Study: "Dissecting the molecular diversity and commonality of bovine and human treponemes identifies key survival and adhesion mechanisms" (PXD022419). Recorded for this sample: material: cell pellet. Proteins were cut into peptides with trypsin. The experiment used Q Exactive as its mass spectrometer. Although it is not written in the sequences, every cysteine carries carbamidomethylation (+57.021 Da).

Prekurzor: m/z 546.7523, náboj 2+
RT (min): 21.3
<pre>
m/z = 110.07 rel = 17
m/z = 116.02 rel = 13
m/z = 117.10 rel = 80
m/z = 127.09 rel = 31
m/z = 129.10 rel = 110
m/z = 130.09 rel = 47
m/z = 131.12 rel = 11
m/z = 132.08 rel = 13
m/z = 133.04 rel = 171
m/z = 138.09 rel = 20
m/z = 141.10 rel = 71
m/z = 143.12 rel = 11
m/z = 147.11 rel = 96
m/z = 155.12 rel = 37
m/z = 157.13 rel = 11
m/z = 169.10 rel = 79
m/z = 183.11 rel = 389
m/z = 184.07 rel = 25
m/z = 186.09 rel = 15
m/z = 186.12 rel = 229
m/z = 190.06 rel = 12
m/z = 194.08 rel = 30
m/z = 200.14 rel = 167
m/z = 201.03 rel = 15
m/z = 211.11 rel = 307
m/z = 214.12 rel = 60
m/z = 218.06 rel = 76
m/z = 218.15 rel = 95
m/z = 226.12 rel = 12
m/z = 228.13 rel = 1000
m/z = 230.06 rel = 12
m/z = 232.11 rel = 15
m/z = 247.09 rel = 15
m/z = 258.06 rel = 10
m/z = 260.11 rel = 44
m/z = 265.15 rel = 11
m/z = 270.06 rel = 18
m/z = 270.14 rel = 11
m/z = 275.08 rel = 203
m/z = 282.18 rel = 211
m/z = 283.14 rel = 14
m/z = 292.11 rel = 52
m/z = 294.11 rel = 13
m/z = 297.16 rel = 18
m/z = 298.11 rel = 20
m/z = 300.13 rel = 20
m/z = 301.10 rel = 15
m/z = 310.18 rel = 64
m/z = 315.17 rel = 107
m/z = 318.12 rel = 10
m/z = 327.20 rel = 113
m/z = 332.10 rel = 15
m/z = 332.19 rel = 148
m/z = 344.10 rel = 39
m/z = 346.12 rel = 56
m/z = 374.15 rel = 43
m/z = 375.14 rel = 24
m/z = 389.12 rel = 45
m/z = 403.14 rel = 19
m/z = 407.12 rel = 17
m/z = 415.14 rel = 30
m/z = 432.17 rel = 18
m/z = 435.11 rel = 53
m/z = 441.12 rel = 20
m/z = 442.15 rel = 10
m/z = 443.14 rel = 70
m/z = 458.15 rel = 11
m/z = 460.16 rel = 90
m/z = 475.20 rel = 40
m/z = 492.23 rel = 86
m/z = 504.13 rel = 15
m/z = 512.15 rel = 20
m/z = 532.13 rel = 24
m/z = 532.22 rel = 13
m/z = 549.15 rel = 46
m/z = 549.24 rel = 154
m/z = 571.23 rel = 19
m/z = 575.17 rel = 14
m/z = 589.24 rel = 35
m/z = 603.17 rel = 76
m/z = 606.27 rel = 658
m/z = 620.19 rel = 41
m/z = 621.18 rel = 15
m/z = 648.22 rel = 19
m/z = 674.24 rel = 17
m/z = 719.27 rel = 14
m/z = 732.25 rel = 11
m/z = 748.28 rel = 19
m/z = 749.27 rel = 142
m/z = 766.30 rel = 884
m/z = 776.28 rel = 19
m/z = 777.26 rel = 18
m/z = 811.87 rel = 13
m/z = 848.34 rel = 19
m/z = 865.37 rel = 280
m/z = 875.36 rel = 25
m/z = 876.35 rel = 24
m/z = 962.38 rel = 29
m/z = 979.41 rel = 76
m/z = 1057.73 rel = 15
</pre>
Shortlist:
1. LNVCGGCNAK [almost certain]
Molecular formula: C42H73N15O15S2
Calculated monoisotopic mass: 1091.4852 Da
Precursor mass error: +4.4 ppm
Bond coverage: 9 of 9
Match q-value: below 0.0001
Source protein: Selenide, water dikinase (selD, A0A0B7GWY0)
Observed mass: 1091.490 Da
Residues whose order the peaks leave open: none
Peak labels:
129.10 → y1-H2O
130.09 → y1-NH3
133.04 → immonium C(cam)
147.11 → y1
186.09 → internal NA
186.12 → internal NV-CO
190.06 → internal CG-CO
200.14 → a2
211.11 → b2-NH3
214.12 → internal NV
218.06 → internal CG
218.15 → y2
228.13 → b2
232.11 → internal VC-CO
247.09 → internal CN-CO
260.11 → internal VC
275.08 → internal CN
310.18 → b3-NH3
315.17 → y3-NH3
327.20 → b3
332.10 → internal GCN
332.19 → y3
346.12 → internal CNA
374.15 → internal NVC
375.14 → y7-NH3++
389.12 → internal GGCN
403.14 → internal GCNA
435.11 → internal CGGC
475.20 → y4-NH3
492.23 → y4
532.22 → y5-NH3
549.24 → y5
589.24 → y6-NH3
606.27 → y6
749.27 → y7-NH3
766.30 → y7
848.34 → y8-NH3
865.37 → y8
875.36 → b8
962.38 → y9-NH3
979.41 → y9